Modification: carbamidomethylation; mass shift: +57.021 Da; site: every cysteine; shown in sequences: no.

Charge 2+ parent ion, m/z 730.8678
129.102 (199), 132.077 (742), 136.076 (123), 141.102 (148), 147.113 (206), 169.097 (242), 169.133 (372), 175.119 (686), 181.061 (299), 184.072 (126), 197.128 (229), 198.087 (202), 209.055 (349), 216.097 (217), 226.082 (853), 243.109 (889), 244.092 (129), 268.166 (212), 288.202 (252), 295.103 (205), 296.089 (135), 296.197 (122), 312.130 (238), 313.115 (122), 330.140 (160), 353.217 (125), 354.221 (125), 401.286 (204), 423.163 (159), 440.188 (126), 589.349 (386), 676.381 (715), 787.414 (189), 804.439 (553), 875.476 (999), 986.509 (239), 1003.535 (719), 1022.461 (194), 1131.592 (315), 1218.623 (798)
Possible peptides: {"NQSQQAQSGMLLR": "99%"}
Mods: none; Chemical formula: C58H101N21O21S; Calculated monoisotopic mass: 1459.7202 Da; Precursor error: +0.6 ppm; Explained intensity: 67%; Backbone bonds with an ion: 10 of 12; Organism: Proteus mirabilis; Precursor neutral mass: 1459.721 Da; Order not shown by the fragments: N1-Q2, G9-M10
Annotation: 175.119 [y1]; 288.202 [y2]; 401.286 [y3]; 589.349 [y5]; 676.381 [y6]; 804.439 [y7]; 875.476 [y8]; 1003.535 [y9]; 1131.592 [y10]; 1218.623 [y11]; 243.109 [b2]; 330.140 [b3]; 787.414 [y7-NH3]; 986.509 [y9-NH3]; 226.082 [b2-NH3]; 312.130 [b3-H2O]; 313.115 [b3-NH3]; 440.188 [b4-H2O]; 198.087 [QS-H2O internal]; 216.097 [QS internal]

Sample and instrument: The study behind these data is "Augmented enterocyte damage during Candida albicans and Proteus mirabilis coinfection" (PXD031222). Species listed for the study: Candida albicans and Proteus mirabilis HI4320. The sample: strain: HI4320; medium: KBM cell culture medium; treatment: none (unconditioned medium); time: 5 h. The proteins had been digested by trypsin. What were the spectra measured on? Q Exactive HF.